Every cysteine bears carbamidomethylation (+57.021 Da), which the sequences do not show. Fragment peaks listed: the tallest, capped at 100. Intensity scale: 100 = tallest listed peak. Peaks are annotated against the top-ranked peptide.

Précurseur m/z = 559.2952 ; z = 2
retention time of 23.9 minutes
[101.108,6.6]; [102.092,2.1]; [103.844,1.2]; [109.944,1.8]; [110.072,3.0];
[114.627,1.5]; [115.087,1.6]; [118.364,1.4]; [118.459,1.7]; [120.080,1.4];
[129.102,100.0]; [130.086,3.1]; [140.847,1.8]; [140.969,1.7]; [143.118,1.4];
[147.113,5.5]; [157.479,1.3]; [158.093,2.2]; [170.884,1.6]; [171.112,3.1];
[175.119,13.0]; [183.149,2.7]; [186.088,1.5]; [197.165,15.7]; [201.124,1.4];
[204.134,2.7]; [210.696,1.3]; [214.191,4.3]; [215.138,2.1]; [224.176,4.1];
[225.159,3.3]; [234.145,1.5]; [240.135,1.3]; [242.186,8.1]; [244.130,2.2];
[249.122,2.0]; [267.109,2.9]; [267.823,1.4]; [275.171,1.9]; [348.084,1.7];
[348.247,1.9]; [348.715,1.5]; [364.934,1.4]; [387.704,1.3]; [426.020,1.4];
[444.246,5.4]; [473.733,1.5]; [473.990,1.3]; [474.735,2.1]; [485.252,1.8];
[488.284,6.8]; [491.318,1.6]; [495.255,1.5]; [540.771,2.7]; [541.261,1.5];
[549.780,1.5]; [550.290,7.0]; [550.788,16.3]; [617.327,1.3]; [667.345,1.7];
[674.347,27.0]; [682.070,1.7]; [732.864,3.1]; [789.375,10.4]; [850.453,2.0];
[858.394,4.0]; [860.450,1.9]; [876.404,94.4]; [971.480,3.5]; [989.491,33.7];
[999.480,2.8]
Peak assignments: y1 +R (175.119), y4 +ALE (488.284), y5 +E (617.327), y6 +G (674.347), y7 +D (789.375), y8 +S (876.404), y9 +I (989.491), b2 +KI (242.186), b4 +SD (444.246), y1-NH3 (158.093), y8-H2O (858.394), y9-H2O (971.480), b2-H2O (224.176), b2-NH3 (225.159), a1 (101.108), a2 (214.191), precursor-H2O++ (550.290), precursor-NH3++ (550.788), IS internal (201.124)
Proposed peptide: KISDGEALER, 0.99
Modifications: none; Chemical formula: C46H80N14O18; Calculated monoisotopic mass: 1116.5775 Da; Intensity explained: 54%; Bond coverage: 7 of 9; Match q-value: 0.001; Source protein: Uncharacterized protein (AXG93_2294s1090, A0A176WFB3); Protein positions: 119-128; Protein's organism: Marchantia polymorpha; Order taken from the database: A7-E9

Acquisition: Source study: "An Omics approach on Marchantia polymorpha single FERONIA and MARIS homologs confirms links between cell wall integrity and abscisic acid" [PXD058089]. The biological source of the sample is Marchantia polymorpha. Sample details: run type: fraction series; material: thallus with rhizoids; pooled conditions: Tak-1, Tak-2, Mpfer-1, Mpmri-1; extract: strong cation exchange fractionation; fraction: SCX fraction 8. Digest: trypsin. These are HCD spectra acquired on Q Exactive Plus.